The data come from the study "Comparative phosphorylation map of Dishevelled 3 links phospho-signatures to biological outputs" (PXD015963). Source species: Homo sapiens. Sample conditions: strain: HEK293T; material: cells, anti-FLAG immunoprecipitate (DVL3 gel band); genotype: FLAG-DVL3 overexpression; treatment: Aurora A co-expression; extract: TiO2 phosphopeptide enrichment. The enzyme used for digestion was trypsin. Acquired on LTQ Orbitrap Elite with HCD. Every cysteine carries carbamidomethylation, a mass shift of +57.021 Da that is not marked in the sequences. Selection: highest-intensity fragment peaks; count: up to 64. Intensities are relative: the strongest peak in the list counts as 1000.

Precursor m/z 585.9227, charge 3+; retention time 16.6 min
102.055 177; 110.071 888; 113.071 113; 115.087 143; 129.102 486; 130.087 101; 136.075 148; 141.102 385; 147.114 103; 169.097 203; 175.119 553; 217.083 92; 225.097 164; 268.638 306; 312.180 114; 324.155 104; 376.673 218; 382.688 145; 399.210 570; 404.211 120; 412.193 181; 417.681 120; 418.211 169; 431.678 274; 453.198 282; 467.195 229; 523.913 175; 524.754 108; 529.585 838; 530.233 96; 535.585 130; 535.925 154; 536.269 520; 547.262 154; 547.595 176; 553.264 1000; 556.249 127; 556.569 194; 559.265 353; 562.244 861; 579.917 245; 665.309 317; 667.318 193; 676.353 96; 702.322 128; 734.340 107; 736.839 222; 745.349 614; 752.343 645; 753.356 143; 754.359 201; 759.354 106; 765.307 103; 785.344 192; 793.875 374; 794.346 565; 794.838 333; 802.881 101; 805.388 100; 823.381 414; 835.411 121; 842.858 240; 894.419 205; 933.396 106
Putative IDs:
* APSERS(ph)GPAASEHSHR - 90%
* APS(ph)ERSGPAASEHSHR - 5%
Calculated monoisotopic mass: 1754.7486 Da
Mass error: -1.3 ppm
Intensity explained: 70%
Precursor neutral mass: 1754.746 Da
Order not shown by the fragments: S3-S6
Assignments, assuming the first: 175.119 y1 +R | 312.180 y2 +H | 399.210 y3 +S | 536.269 y4 +H | 268.638 y4++ | 665.309 y5 +E | 752.343 y6 +S | 376.673 y6++ | 823.381 y7 +A | 412.193 y7++ | 894.419 y8 +A | 524.754 y10++ +GP | 794.346 y14++ | 842.858 y15++ +P | 562.244 y15+++ | 169.097 b2 +AP | 765.307 b7 | 431.678 b8++ +P | 933.396 b9 +A | 467.195 b9++ | 324.155 y5-H2O++ | 734.340 y6-H2O | 559.265 y11-H3PO4++ | 745.349 y14-H3PO4++ | 785.344 y14-H2O++ | 793.875 y15-H3PO4++ | 667.318 b7-H3PO4 | 382.688 b8-H3PO4++ | 835.411 b9-H3PO4 | 418.211 b9-H3PO4++ | 141.102 a2 | 553.264 precursor-H3PO4+++ | 579.917 precursor-H2O+++ | 217.083 internal-SE | 225.097 internal-HS | 102.055 immonium E | 110.071 immonium H